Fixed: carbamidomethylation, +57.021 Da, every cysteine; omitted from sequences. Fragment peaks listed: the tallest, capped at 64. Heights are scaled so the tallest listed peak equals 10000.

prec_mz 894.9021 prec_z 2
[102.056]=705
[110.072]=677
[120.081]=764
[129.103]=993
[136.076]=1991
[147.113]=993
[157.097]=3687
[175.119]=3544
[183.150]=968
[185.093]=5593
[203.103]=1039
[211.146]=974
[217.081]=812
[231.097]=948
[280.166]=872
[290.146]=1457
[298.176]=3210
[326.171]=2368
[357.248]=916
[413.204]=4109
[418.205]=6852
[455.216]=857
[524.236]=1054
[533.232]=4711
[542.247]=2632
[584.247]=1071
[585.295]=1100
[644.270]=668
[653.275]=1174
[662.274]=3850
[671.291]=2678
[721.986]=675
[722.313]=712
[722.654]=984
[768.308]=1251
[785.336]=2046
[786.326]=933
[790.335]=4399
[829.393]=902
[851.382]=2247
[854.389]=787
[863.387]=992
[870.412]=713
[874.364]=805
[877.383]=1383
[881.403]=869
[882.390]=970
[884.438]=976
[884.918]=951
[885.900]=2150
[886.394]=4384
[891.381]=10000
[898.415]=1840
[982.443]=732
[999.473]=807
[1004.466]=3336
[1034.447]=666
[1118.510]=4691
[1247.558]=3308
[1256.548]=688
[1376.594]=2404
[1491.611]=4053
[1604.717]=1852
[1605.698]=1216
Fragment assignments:
- y1 +R, 175.119
- y2 +D, 290.146
- y3 +Q, 418.205
- y4 +N[Deamidated], 533.232
- y5 +E, 662.274
- y6 +Q, 790.335
- y7 +T, 891.381
- y8 +L, 1004.466
- y9 +N, 1118.510
- y10 +E, 1247.558
- y11 +E, 1376.594
- y12 +D, 1491.611
- y13 +L, 1604.717
- y14²⁺ +P, 851.382
- b2 +SP, 185.093
- b3 +L, 298.176
- b4 +D, 413.204
- b5 +E, 542.247
- b6 +E, 671.291
- b7 +N, 785.336
- b8 +L, 898.415
- b9 +T, 999.473
- y5-H2O, 644.270
- y7-NH3, 874.364
- b3-H2O, 280.166
- b5-H2O, 524.236
- b6-H2O, 653.275
- b7-NH3, 768.308
- b9-NH3, 982.443
- a2, 157.097
- precursor-H2O²⁺, 885.900
- precursor-NH3²⁺, 886.394
- int PL-CO, 183.150
- int PL, 211.146
- int PLD, 326.171
- int PLDE, 455.216
- Imm-E, 102.056
Match: SPLDEENLTQEN[Deamidated]QDR (0.95)
Modified residues: deamidation on N12
Formula: C71H113N21O33
Precursor error: +4.9 ppm
Explained intensity: 80%

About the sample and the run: The specimen is from Homo sapiens. Sample conditions: material: prostate tissue (FFPE radical prostatectomy); extract: whole cell protein extract, SAX fractionated; method: Super-SILAC spike-in reference, Q Exactive. The technique used to fragment the peptides was HCD.